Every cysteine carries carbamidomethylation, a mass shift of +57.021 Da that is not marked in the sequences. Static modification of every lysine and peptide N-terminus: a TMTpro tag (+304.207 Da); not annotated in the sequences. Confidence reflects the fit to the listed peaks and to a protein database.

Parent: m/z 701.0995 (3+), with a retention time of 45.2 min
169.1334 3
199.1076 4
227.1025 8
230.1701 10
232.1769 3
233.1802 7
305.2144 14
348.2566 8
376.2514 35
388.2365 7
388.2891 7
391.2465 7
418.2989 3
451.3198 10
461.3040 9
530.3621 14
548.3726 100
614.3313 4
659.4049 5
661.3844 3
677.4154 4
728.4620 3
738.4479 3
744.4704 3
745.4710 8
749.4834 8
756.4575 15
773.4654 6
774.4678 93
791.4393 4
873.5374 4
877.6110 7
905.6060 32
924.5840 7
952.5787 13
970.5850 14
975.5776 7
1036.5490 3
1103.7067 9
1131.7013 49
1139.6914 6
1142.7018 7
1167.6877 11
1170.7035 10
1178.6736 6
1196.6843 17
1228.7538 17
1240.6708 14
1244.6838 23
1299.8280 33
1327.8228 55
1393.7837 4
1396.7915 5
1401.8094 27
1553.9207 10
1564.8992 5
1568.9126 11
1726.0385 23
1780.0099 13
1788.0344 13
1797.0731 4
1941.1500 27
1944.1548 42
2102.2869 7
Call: APKPEPVPEPK (0.99)
Modifications: only the fixed ones
Bonds covered: 8 of 10
What each peak is: 451.3198 (y1+), 548.3726 (y2+), 677.4154 (y3+), 774.4678 (y4+), 873.5374 (y5+), 970.5850 (y6+), 1196.6843 (y8+), 1726.0385 (y10+), 376.2514 (b1+), 905.6060 (b3+), 1131.7013 (b5+), 1228.7538 (b6+), 1327.8228 (b7+), 1553.9207 (b9+), 530.3621 (y2-H2O+), 659.4049 (y3-H2O+), 756.4575 (y4-H2O+), 952.5787 (y6-H2O+), 1178.6736 (y8-H2O+), 348.2566 (a1+), 877.6110 (a3+), 1103.7067 (a5+), 1299.8280 (a7+), 199.1076 (internal-PE-CO), 227.1025 (internal-PE), 305.2144 (intact tag)

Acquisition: Sample origin: Rattus norvegicus. Sample details: material: hippocampus; time: aged (70 weeks old at start); tmt mix: ethanol gavage and water gavage rats; fraction: 17. Protease: trypsin. Source instrument: Q Exactive HF.